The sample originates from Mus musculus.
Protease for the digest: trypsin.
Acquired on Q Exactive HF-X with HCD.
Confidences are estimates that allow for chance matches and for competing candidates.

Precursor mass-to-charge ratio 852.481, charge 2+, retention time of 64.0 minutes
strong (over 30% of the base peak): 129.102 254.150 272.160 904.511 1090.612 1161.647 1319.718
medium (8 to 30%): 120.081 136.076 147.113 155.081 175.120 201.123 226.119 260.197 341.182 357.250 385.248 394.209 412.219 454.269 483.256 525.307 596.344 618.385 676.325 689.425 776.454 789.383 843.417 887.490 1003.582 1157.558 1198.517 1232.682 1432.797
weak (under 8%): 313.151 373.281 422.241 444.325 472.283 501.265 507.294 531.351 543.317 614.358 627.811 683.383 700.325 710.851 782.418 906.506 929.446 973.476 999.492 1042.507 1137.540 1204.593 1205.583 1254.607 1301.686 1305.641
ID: ATVISAASVQSASSAIIK
Chance of being right: 99%
Chemical formula: C73H130N20O26
Calculated mass: 1702.9465 Da
Intensity explained: 69%
Backbone bonds with an ion: 15 of 17
Annotation:
- y1, 147.113
- y2, 260.197
- y3, 373.281
- y4, 444.325
- y5, 531.351
- y6, 618.385
- y7, 689.425
- y8, 776.454
- y9, 904.511
- y10, 1003.582
- y11, 1090.612
- y12, 1161.647
- y13, 1232.682
- y14, 1319.718
- y15, 1432.797
- b3, 272.160
- b4, 385.248
- b5, 472.283
- b6, 543.317
- b7, 614.358
- y1-H2O, 129.102
- y9-NH3, 887.490
- b2-H2O, 155.081
- b3-H2O, 254.150
- b5-H2O, 454.269
- b6-H2O, 525.307
- b7-H2O, 596.344
- b8-H2O, 683.383
- a4, 357.250
- internal TV, 201.123